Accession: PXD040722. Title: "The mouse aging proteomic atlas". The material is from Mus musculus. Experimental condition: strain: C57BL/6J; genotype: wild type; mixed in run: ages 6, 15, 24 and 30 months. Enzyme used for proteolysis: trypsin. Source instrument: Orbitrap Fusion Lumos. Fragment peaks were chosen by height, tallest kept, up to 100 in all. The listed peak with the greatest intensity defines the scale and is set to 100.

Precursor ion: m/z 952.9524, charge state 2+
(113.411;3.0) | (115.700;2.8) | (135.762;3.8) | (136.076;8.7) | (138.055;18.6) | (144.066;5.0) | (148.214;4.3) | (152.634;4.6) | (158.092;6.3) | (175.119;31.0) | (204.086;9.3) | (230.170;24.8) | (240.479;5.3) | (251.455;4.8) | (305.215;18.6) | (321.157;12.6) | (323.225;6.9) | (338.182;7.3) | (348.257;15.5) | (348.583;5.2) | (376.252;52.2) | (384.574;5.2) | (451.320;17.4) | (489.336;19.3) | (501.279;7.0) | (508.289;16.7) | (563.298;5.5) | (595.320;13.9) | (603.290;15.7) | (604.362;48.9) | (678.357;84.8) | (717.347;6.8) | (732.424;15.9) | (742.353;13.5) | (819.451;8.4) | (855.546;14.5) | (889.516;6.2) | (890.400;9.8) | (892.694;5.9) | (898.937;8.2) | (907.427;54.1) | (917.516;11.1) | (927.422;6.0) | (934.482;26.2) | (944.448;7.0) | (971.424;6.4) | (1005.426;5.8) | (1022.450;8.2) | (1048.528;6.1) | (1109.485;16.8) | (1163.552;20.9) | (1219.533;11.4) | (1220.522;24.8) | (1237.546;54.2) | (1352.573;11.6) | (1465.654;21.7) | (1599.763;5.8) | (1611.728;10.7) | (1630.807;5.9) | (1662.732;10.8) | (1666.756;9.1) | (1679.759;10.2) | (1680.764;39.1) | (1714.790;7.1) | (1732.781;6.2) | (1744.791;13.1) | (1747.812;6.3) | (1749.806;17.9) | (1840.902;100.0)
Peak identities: 136.076 is imm Y | 158.092 is y1-17 | 175.119 is y1 | 305.215 is cleaved tag | 321.157 is y2-17 | 338.182 is y2 | 348.257 is a1 | 376.252 is b1 | 489.336 is b2 | 508.289 is y4 | 595.320 is y5 | 604.362 is b3 | 678.357 is y6-64 | 732.424 is b4 | 742.353 is y6 | 819.451 is b5 | 907.427 is y8-64 | 934.482 is b6 | 944.448 is prec-17^2+ | 971.424 is y8 | 1022.450 is y9-64 | 1048.528 is b7 | 1109.485 is y10-64 | 1163.552 is b8 | 1237.546 is y11-64 | 1352.573 is y12-64 | 1465.654 is y13-64
Best candidate: (+304.21)-ALDQSDNDM(+15.99)SAVYR, probability 0.99
Modifications: a TMTpro tag on the N-terminus and oxidation on M9
Calculated monoisotopic mass: 1903.8906 Da
Mass error: -0.2 ppm
Bonds covered: 12 of 13
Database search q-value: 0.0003
Protein: Cytokine-like nuclear factor N-PAC (Glyr1, Q922P9)
Position in protein: 529-542